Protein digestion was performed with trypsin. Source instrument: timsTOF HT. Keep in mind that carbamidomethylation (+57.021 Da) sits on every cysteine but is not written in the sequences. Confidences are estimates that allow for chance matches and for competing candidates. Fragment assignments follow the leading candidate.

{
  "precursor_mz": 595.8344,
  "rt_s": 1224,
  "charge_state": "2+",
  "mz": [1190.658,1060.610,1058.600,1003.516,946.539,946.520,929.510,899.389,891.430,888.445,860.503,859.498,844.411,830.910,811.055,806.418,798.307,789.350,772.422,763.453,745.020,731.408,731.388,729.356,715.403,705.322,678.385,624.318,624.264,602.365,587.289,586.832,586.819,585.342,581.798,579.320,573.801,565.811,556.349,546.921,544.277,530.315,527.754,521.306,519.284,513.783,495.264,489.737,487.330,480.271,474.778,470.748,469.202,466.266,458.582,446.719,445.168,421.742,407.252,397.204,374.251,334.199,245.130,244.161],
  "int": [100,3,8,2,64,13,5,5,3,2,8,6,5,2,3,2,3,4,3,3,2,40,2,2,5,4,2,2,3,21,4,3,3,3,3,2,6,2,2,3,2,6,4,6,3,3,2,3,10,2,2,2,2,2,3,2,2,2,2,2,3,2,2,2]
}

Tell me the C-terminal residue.
It is arginine (R).

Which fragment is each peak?
374.251 is y3, 487.330 is y4, 602.365 is y5, 731.408 is y6, 859.498 is y7, 946.539 is y8, 530.315 is y9 2+, 245.130 is b2, 888.445 is b8, 585.342 is y5-NH3, 421.742 is y7-NH3 2+, 929.510 is y8-NH3, 521.306 is y9-H2O 2+, 586.832 is precursor-H2O 2+, 1190.658 is precursor

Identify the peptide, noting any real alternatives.
MLSKEDIAKR - 99%

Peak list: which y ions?
y3, y4, y5, y6, y7, y8 and y9.

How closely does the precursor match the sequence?
The calculated m/z equals 595.8317; accordingly, the error equals +4.5 ppm.

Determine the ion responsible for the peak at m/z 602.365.
Ion: y5. m/z: 602.365. Corresponds to the last 5 residues (DIAKR), charge 1+.

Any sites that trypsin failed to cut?
2, C-terminal to K4 and K9.